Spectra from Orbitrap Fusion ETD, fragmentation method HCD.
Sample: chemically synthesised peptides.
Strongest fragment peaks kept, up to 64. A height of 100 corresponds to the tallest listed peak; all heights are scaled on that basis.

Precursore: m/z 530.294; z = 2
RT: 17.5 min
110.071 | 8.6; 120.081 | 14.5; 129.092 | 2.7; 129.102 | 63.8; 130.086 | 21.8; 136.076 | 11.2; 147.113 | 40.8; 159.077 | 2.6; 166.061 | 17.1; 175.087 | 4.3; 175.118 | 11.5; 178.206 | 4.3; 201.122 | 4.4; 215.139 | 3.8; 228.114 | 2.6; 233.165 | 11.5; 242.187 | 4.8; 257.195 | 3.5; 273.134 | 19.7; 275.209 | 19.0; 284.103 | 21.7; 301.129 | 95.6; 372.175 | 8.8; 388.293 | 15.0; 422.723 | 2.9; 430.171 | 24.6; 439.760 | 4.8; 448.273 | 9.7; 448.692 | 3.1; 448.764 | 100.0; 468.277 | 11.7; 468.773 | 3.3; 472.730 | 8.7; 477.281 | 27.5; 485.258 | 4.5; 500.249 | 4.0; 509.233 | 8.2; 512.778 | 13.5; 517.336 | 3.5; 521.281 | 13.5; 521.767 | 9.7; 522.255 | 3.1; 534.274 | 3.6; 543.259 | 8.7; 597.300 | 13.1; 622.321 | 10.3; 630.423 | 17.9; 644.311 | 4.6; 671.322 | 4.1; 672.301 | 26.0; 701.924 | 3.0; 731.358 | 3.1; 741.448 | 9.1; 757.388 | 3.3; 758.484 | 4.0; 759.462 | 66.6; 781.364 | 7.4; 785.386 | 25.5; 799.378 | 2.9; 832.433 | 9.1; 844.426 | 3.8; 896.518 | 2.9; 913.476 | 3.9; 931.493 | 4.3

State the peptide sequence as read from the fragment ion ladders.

Precursor m/z 530.294, charge 2+, neutral mass 1058.573 Da.

y-ion ladder, read starting at the C-terminus, from H2O plus a proton (19.018):
y1 147.113: +128.095 = K
y2 275.209: +128.096 = K
y3 388.293: +113.084 = L/I
y4 517.336: +129.043 = E
y5 630.423: +113.087 = L/I
y6 759.462: +129.039 = maybe E
y7 896.518: +137.056 = H
Interval from the last y ion to the full peptide (MH+): 163.06 = Y

b ladder as read from the N-terminus, with a proton (1.007) as the base:
b2 301.129: +300.122 = perhaps H + Y, or N + W (order unknown)
b3 430.171: +129.042 = maybe E
b4 543.259: +113.088 = L/I
b5 672.301: +129.042 = E
b6 785.386: +113.085 = L/I
b7 913.476: +128.090 = K
Delta mass, final b ion to full peptide (MH+ minus water): 128.09 = K

Combined: YH(129.042 Da)LELKK. These steps give only the mass of each gap. Any L could be I.

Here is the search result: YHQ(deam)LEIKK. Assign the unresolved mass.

Q(deam) weighs 129.043, for the gap of 129.042.
Its calculated mass is 1058.576 Da, and the precursor gives 1058.573.

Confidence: 0.99
Fragment annotation:
448.764  y7++
301.129  b2
759.462  y6
129.102  y1-H2O
147.113  y1
672.301  b5
785.386  b6
430.171  b3
130.086  y1-NH3
273.134  a2
275.209  y2
630.423  y5
388.293  y3
136.076  Imm-Y
741.448  y6-H2O
372.175  Q(deam)LE internal
543.259  b4
110.071  Imm-H
509.233  HQ(deam)LE internal
242.187  IK internal
439.760  y7-H2O++
485.258  Q(deam)LEI internal
913.476  b7
257.195  y2-H2O
517.336  y4
757.388  a6
896.518  y7